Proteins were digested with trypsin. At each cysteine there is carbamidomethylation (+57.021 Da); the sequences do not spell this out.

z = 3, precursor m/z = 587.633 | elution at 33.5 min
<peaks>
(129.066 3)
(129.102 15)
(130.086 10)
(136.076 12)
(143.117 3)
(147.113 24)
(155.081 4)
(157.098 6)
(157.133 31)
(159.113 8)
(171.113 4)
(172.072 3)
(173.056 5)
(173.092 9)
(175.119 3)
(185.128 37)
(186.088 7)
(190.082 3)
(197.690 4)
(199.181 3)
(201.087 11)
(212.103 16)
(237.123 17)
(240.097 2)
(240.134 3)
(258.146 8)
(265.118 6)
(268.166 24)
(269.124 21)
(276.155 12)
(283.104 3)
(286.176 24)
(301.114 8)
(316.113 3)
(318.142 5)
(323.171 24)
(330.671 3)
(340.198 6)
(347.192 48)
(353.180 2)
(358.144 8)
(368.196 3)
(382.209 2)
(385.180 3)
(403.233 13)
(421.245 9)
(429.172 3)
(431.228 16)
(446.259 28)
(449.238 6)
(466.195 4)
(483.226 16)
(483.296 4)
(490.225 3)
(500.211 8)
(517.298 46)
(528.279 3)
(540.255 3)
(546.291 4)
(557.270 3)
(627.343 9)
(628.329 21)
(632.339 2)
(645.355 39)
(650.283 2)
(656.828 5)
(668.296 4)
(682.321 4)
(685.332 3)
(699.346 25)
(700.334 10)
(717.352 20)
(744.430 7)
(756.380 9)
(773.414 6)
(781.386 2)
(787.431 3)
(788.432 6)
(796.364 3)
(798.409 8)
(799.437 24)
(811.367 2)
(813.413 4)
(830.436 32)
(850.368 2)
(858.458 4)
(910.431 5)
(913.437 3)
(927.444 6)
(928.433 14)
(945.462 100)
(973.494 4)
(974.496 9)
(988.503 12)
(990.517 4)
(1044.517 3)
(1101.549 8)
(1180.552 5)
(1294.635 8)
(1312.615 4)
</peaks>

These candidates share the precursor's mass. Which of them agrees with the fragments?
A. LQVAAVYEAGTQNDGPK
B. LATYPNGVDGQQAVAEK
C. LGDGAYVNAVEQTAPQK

The answer is B.

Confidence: 0.99
Peak identities: 129.102 y(1)-H2O; 130.086 y(1)-NH3; 136.076 immonium Y; 143.117 int(AV-CO); 147.113 y(1); 155.081 int(AT-H2O); 157.098 int(GV); 157.133 a(2); 171.113 int(AV); 172.072 int(NG); 173.056 int(DG); 173.092 int(AT); 185.128 b(2); 186.088 int(GQ); 201.087 int(AE); 212.103 int(PN); 237.123 int(TY-CO); 258.146 y(2)-H2O; 265.118 int(TY); 268.166 b(3)-H2O; 269.124 int(PNG); 276.155 y(2); 286.176 b(3); 301.114 int(DGQ); 347.192 y(3); 385.180 int(GQQA); 421.245 a(4); 429.172 int(DGQQ); 431.228 b(4)-H2O; 446.259 y(4); 449.238 b(4); 517.298 y(5); 528.279 b(5)-H2O; 546.291 b(5); 627.343 y(6)-H2O; 628.329 y(6)-NH3; 645.355 y(6); 656.828 y(13)++; 699.346 b(7)-H2O; 700.334 b(7)-NH3; 717.352 b(7); 756.380 y(7)-NH3; 773.414 y(7); 798.409 b(8)-H2O; 813.413 y(8)-NH3; 830.436 y(8); 913.437 b(9)-H2O; 927.444 y(9)-H2O; 928.433 y(9)-NH3; 945.462 y(9); 1101.549 y(11); 1294.635 y(13)-H2O